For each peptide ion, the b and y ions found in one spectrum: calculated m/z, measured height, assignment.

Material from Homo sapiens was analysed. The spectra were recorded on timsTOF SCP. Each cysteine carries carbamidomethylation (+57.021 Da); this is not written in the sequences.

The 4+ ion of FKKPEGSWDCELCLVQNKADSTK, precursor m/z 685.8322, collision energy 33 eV
202.636: 4 b3 2+; 276.171: 35 b2; 335.193: 54 y3
344.195: 32 b6 2+; 404.266: 28 b3; 446.230: 12 y8 2+
450.219: 37 y4; 480.751: 30 b8 2+; 495.764: 10 y9 2+
501.318: 22 b4; 521.257: 43 y5; 538.264: 100 b9 2+
552.306: 42 y10 2+; 618.279: 20 b10 2+; 630.361: 12 b5
632.322: 35 y11 2+; 649.352: 28 y6; 682.801: 58 b11 2+
687.382: 18 b6; 688.864: 54 y12 2+; 739.343: 34 b12 2+
753.385: 25 y13 2+; 763.394: 4 y7; 774.414: 10 b7
819.358: 25 b13 2+; 833.400: 20 y14 2+; 875.900: 36 b14 2+
890.914: 44 y15 2+; 891.453: 12 y8; 960.494: 26 b8
990.521: 46 y9; 1103.605: 14 y10; 1263.636: 13 y11

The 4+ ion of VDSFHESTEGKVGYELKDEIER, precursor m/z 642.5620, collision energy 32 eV
302.135: 39 b3; 304.162: 34 y2; 395.209: 49 y6 2+
417.246: 79 y3; 449.203: 49 b4; 451.751: 50 y7 2+
516.272: 33 y8 2+; 546.288: 64 y4; 586.262: 47 b5
597.804: 44 y9 2+; 609.275: 59 b11 2+; 626.314: 65 y10 2+
658.810: 57 b12 2+; 661.315: 65 y5; 675.849: 100 y11 2+
687.320: 49 b13 2+; 715.305: 50 b6; 739.896: 43 y12 2+
768.407: 38 y13 2+; 789.410: 43 y6; 802.337: 22 b7
833.373: 43 b15 2+; 883.452: 8 y15 2+; 902.494: 46 y7
926.968: 41 y16 2+; 991.489: 26 y17 2+; 1031.537: 32 y8
1089.448: 26 b10; 1251.622: 32 y10

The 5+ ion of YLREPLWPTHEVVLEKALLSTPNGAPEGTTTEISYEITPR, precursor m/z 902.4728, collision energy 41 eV
272.172: 87 y2; 373.219: 58 y3; 433.256: 22 b3
486.303: 72 y4; 489.766: 93 y8 2+; 562.298: 46 b4
615.346: 100 y5; 647.341: 63 b10 2+; 655.335: 49 y11 2+
711.862: 87 b11 2+; 761.396: 74 b12 2+; 772.435: 33 b6
778.409: 63 y6; 810.930: 68 b13 2+; 847.418: 85 y15 2+
865.441: 61 y7; 867.472: 20 b14 2+; 958.515: 33 b7
978.525: 43 y8; 1107.568: 48 y9; 1208.616: 39 y10

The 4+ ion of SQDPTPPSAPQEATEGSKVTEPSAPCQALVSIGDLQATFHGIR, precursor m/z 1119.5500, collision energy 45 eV
216.098: 62 b2; 331.125: 54 b3; 345.224: 38 y3
428.178: 57 b4; 482.283: 41 y4; 529.225: 39 b5
629.352: 100 y5; 664.359: 44 y12 2+; 707.875: 76 y13 2+
730.399: 37 y6; 881.400: 21 b9; 954.453: 60 b19 2+
1042.579: 50 y9; 1157.606: 37 y10; 1169.602: 48 y22 2+
1197.059: 34 b24 2+; 1214.628: 61 y11; 1327.712: 18 y12

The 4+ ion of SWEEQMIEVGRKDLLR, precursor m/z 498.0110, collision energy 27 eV
274.119: 34 b2; 401.287: 66 y3; 403.161: 14 b3
429.269: 53 y7 2+; 478.804: 100 y8 2+; 543.325: 67 y9 2+
599.867: 77 y10 2+; 644.409: 20 y5; 660.262: 51 b5
665.387: 36 y11 2+; 791.303: 7 b6

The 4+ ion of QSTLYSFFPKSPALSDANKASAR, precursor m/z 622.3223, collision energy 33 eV
333.188: 87 y3; 404.225: 10 y4; 552.294: 100 y11 2+
644.336: 51 y13 2+; 646.363: 79 y6; 717.400: 32 y7
756.910: 90 y15 2+; 832.427: 35 y8; 919.459: 65 y9

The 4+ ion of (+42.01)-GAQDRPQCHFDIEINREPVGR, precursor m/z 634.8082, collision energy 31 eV
299.135: 63 b3; 331.209: 34 y3; 428.262: 100 y4
470.770: 45 y8 2+; 546.736: 46 b9 2+; 557.304: 24 y5
570.263: 22 b5; 591.833: 39 y10 2+; 620.270: 64 b10 2+
649.347: 84 y11 2+; 667.316: 30 b6; 677.783: 70 b11 2+
713.405: 32 y6; 722.881: 28 y12 2+; 734.325: 7 b12 2+
791.410: 38 y13 2+; 795.374: 48 b7; 798.847: 25 b13 2+
827.448: 42 y7; 935.455: 30 y15 2+; 955.405: 52 b8
1119.545: 7 y18 2+

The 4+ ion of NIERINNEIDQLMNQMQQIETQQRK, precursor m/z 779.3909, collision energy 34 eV
228.134: 81 b2; 303.214: 54 y2; 357.177: 38 b3
370.706: 49 b6 2+; 427.728: 53 b7 2+; 492.249: 30 b8 2+
513.278: 42 b4; 548.791: 62 b9 2+; 559.331: 20 y4
579.815: 67 y9 2+; 606.304: 61 b10 2+; 626.362: 33 b5
645.335: 18 y10 2+; 660.379: 58 y5; 670.334: 53 b11 2+
726.876: 25 b12 2+; 740.405: 59 b6; 766.386: 47 y12 2+
789.421: 7 y6; 792.396: 44 b13 2+; 831.906: 100 y13 2+
854.448: 41 b7; 888.448: 59 y14 2+; 902.505: 34 y7
983.490: 38 b8; 1009.991: 53 y16 2+; 1030.564: 28 y8
1066.533: 51 y17 2+; 1096.575: 43 b9; 1158.623: 29 y9
1339.660: 14 b11

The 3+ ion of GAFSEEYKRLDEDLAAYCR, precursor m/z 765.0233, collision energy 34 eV
335.150: 46 y2; 363.166: 39 b4; 498.213: 26 y3
499.224: 16 y8 2+; 534.759: 26 b9 2+; 569.250: 32 y4
621.251: 29 b6; 640.287: 100 y5; 648.815: 46 b11 2+
691.330: 52 y11 2+; 713.336: 46 b12 2+; 753.371: 38 y6
755.378: 27 y12 2+; 770.849: 20 b13 2+; 784.315: 7 b7
827.391: 33 b14 2+; 836.909: 47 y13 2+; 862.910: 49 b15 2+
868.398: 37 y7; 898.429: 33 b16 2+; 901.431: 23 y14 2+
965.952: 38 y15 2+; 997.441: 31 y8; 1009.468: 58 y16 2+
1083.002: 52 y17 2+; 1296.622: 32 b11

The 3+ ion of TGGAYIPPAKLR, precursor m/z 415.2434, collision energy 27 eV
216.098: 15 b3; 287.135: 18 b4; 288.203: 13 y2
292.698: 23 y5 2+; 341.224: 44 y6 2+; 416.298: 5 y3
450.198: 12 b5; 479.298: 19 y8 2+; 487.335: 20 y4
543.327: 12 y10 2+; 563.282: 21 b6; 584.388: 64 y5
681.441: 100 y6; 794.525: 18 y7; 957.588: 6 y8

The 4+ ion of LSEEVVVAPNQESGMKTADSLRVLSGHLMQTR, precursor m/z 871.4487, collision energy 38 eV
201.123: 36 b2; 330.166: 48 b3; 393.208: 31 y6 2+
404.225: 18 y3; 459.209: 89 b4; 558.277: 76 b5
649.362: 32 y11 2+; 657.345: 100 b6; 749.420: 71 y13 2+
756.414: 55 b7; 827.451: 33 b8; 842.430: 39 y7
892.975: 73 y16 2+; 900.446: 31 b17 2+; 924.504: 37 b9
929.462: 15 y8; 957.023: 30 y17 2+; 1022.543: 48 y18 2+
1042.546: 42 y9; 1094.570: 30 y20 2+; 1328.668: 8 y24 2+